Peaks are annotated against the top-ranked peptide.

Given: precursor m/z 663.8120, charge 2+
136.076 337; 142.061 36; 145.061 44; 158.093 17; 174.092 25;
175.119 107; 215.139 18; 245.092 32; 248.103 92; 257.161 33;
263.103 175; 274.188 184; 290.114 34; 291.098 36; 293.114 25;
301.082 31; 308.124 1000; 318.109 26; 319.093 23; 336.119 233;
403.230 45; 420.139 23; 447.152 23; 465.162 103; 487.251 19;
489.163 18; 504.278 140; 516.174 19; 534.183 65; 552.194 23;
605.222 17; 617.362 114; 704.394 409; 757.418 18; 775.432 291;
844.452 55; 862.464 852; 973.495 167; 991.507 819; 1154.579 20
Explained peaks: 136.08 = Imm-Y; 145.06 = a1; 158.09 = y1-NH3; 175.12 = y1; 215.14 = LT internal; 257.16 = y2-NH3; 274.19 = y2; 293.11 = YE internal; 308.12 = a2; 318.11 = b2-H2O; 336.12 = b2; 403.23 = y3; 447.15 = b3-H2O; 465.16 = b3; 487.25 = y4-NH3; 504.28 = y4; 534.18 = b4-H2O; 552.19 = b4; 605.22 = b5-H2O; 617.36 = y5; 704.39 = y6; 757.42 = y7-H2O; 775.43 = y7; 844.45 = y8-H2O; 862.46 = y8; 973.50 = y9-H2O; 991.51 = y9; 1154.58 = y10
Plausible peptides:
#1 [Carbamidomethyl]-DYESASLTEVR | 0.65
#2 D[Carbamidomethyl]YESASLTEVR | 0.25
Same sequence; the site is what is uncertain.
Protein match: Alpha-actinin-2 (Actn2, Q9JI91)

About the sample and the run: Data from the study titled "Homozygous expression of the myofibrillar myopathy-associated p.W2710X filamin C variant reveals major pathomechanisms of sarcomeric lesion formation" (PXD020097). organism=Mus musculus. Digestion: trypsin. The spectra were recorded on Q Exactive.